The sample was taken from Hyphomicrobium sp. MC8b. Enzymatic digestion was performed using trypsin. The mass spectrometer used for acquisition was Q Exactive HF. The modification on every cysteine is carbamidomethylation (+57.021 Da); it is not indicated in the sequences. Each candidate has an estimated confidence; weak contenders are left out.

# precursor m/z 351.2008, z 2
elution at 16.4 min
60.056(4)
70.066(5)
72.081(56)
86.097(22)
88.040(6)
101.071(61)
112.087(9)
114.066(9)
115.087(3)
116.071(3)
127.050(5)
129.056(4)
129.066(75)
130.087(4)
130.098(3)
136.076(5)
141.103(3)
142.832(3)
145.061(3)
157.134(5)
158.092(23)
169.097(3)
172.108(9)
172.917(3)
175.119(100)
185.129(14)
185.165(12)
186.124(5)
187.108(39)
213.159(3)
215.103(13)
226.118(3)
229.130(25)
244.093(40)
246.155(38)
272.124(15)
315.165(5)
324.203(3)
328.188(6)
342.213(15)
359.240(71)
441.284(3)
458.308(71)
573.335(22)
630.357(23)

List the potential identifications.
* AGDVLAR [99%]

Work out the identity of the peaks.
72.081 V immonium
86.097 L/I immonium
88.040 D immonium
101.071 a2
112.087 R-NH3 immonium
129.066 b2
157.134 internal LA-CO
158.092 y1-NH3
175.119 y1
185.129 internal LA
185.165 internal VL-CO
187.108 internal DV-CO
213.159 internal VL
215.103 internal DV
229.130 y2-NH3
244.093 b3
246.155 y2
272.124 internal GDV
328.188 internal DVL
342.213 y3-NH3
359.240 y3
441.284 y4-NH3
458.308 y4
573.335 y5
630.357 y6

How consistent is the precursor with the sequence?
The expected m/z is 351.2007, making the error +0.4 ppm.

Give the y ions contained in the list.
y1, y2, y3, y4, y5 and y6.